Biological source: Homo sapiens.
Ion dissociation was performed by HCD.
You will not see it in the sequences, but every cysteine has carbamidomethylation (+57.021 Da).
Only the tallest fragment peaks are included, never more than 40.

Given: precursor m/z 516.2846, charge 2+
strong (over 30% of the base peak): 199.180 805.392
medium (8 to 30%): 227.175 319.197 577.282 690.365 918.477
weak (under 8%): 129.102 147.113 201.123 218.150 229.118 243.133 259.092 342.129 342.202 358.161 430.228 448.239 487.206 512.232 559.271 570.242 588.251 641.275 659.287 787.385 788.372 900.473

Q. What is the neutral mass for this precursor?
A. Computed: 1030.555 Da. Method: (m/z − 1.00728) × 2.

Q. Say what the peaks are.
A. y7 at 805.39; a2 at 199.18; y8 at 918.48; y6 at 690.37; b2 at 227.18; y5 at 577.28; y3 at 319.20; b3 at 342.20; y4 at 448.24; internal LD at 229.12; y7-H2O at 787.39; y2-NH3 at 201.12; internal DLE at 358.16; y2 at 218.15; y7-NH3 at 788.37; y1 at 147.11; internal DLEE at 487.21; y4-H2O at 430.23; y5-H2O at 559.27; y1-H2O at 129.10; internal EE at 259.09; y8-H2O at 900.47; internal LE at 243.13

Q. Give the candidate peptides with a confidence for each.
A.
1. LLDLEETAK | 99%

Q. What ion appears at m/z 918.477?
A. The peak at m/z 918.477 comes from y8, that is, the last 8 residues (LDLEETAK), charge 1+.